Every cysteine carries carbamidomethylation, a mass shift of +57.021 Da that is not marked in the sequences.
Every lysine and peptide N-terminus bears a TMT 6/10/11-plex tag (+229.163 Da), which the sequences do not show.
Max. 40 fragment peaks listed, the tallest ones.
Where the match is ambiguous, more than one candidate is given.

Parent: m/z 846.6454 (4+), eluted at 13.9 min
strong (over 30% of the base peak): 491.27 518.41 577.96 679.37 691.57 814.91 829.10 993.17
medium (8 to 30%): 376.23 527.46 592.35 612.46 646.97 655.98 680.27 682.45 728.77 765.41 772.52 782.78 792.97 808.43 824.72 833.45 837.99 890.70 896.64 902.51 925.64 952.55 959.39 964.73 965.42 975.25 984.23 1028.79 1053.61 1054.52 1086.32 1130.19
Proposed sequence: SSSTSSSTVTSSAGSEQQNQSSSGSESTDK
Confidence: fairly confident
Mass error: +0.8 ppm
Matched intensity: 36%
Bonds covered: 10 of 29
Protein: RING1 and YY1-binding protein (RYBP, Q8N488)
Taxon: Homo sapiens
Neutral mass: 3382.552 Da
Order not shown by the fragments: S1-V9, G14-S15, E16-Q18, N19-Q20, G24-S25, E26-D29
Annotation:
y1	376.23
y5	808.43
y7	952.55
y17^2+	993.17
y18^2+	1028.79
b9	1053.61
b9^2+	527.46
b10^2+	577.96
b15^2+	772.52
b18^2+	965.42
b20^2+	1086.32
y2 or b3	491.27
y3 or b4	592.35
y4 or b5	679.37
b9 M+1	1054.52

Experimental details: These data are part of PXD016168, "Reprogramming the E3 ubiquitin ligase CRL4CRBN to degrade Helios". Sample origin: Homo sapiens. Peptides were produced with trypsin as the protease. Instrument: Orbitrap Fusion Lumos, CID. Fragments were measured at unit resolution, so match them within 0.5 m/z.